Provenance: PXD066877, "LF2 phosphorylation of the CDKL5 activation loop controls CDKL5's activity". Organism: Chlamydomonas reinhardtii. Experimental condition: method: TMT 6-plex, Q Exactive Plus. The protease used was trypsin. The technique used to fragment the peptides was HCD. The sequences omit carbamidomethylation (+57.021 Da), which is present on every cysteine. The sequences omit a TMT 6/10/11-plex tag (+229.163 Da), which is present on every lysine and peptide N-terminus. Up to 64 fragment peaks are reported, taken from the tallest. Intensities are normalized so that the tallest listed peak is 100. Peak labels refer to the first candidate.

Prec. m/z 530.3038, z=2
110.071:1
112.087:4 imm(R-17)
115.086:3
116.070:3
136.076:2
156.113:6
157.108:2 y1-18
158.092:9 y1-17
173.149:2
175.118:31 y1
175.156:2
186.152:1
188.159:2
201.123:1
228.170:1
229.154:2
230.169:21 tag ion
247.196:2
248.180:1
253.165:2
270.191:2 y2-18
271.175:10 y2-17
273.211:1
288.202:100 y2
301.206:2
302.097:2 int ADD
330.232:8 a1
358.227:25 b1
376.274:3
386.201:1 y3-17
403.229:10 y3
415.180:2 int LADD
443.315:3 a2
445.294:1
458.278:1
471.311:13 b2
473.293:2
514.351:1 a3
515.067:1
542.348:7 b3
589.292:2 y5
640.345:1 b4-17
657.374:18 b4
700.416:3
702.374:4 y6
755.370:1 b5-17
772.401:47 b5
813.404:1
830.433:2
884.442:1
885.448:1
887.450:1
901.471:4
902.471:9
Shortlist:
#1 QLADDLR, very strong, 98%
Formula: C42[13C]4H79N12[15N]O15
Calculated mass: 1058.5923 Da
Explained intensity: 83%
Bonds covered: 6 of 6
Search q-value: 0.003
Protein match: Mr19,000 outer arm dynein light chain (CHLRE_12g527750v5, O04355)
Organism: Chlamydomonas reinhardtii
Observed mass: 1058.593 Da
Stretches of unproven order: none